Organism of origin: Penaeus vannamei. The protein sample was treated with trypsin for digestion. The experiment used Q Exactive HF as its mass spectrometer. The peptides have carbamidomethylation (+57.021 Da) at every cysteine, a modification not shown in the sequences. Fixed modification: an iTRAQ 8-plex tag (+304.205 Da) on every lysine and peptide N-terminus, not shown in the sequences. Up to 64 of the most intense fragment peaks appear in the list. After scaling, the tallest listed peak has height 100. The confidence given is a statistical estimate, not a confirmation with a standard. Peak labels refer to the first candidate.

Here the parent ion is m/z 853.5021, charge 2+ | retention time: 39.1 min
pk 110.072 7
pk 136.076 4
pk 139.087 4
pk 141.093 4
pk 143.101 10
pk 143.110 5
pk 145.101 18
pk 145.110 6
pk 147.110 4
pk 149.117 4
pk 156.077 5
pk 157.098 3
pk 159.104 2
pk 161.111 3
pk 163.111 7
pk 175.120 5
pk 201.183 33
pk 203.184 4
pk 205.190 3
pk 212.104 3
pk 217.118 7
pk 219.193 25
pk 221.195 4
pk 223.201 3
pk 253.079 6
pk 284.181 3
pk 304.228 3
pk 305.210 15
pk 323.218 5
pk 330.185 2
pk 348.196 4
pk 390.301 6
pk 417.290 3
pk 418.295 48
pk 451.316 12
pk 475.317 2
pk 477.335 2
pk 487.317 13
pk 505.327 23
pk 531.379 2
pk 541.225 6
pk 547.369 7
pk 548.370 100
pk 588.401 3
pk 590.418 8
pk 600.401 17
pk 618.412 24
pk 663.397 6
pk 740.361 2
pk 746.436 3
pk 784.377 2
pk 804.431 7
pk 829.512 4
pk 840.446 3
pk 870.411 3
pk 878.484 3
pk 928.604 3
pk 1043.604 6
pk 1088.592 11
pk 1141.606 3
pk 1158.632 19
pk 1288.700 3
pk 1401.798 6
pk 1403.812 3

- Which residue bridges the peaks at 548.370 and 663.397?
  The gap equals 115.027 and corresponds to aspartate (D), which has a residue mass of 115.027.

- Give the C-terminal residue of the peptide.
  The residue is lysine (K).

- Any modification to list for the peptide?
  None.

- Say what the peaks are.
  451.32 y1, 548.37 y2, 663.40 y3, 1088.59 y7, 1288.70 y9, 418.30 b1, 505.33 b2, 618.41 b3, 829.51 b5, 1043.60 b7, 1158.63 b8, 487.32 b2-H2O, 600.40 b3-H2O, 1141.61 b8-NH3, 390.30 a1, 477.34 a2, 590.42 a3, 212.10 internal-PN, 541.23 internal-PNVDD, 305.21 intact tag

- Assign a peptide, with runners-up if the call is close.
  1. LSLPNVDDPK (0.99)

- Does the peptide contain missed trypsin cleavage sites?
  The peptide contains none.

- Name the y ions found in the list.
  y1, y2, y3, y7 and y9.

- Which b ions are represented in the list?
  b1, b2, b3, b5, b7 and b8.